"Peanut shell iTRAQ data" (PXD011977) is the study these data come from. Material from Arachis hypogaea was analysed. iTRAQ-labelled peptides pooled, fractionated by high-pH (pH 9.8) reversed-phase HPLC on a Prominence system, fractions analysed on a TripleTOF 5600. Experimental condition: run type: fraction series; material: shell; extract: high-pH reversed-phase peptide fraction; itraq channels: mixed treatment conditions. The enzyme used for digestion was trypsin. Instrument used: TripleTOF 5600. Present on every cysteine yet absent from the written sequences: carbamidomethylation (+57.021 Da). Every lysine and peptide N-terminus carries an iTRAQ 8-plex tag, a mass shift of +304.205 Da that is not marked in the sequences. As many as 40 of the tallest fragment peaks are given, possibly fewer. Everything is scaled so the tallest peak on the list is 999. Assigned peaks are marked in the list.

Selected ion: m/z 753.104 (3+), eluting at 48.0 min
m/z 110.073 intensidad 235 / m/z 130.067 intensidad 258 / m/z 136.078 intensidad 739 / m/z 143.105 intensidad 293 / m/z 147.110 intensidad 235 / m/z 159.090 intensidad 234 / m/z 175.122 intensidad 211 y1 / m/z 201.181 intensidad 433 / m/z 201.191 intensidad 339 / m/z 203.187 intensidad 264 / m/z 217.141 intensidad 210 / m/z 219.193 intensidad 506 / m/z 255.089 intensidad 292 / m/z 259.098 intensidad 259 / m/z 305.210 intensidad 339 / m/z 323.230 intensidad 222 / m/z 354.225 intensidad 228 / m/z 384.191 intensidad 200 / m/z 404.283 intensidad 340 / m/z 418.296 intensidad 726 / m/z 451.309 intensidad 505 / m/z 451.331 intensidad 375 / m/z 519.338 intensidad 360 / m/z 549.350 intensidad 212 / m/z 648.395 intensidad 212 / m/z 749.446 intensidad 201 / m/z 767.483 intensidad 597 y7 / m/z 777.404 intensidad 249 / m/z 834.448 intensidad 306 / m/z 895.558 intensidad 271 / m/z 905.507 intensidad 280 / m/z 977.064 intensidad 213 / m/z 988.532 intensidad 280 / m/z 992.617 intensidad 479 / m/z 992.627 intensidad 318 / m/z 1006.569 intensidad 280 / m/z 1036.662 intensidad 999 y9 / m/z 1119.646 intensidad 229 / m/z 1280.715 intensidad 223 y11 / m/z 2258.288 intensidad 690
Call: MLLTVDEDLRPLSVPVR (fairly high)
PTMs: only the fixed ones; Elemental formula: C93[13C]7H173N26[15N]O29S; Calculated mass: 2256.2818 Da; Matched intensity: 15%; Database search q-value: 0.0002; Protein's organism: Arachis hypogaea; Measured neutral mass: 2256.290 Da; Stretches of unproven order: M1-D6, E7-D8, L9-R10, P11-V16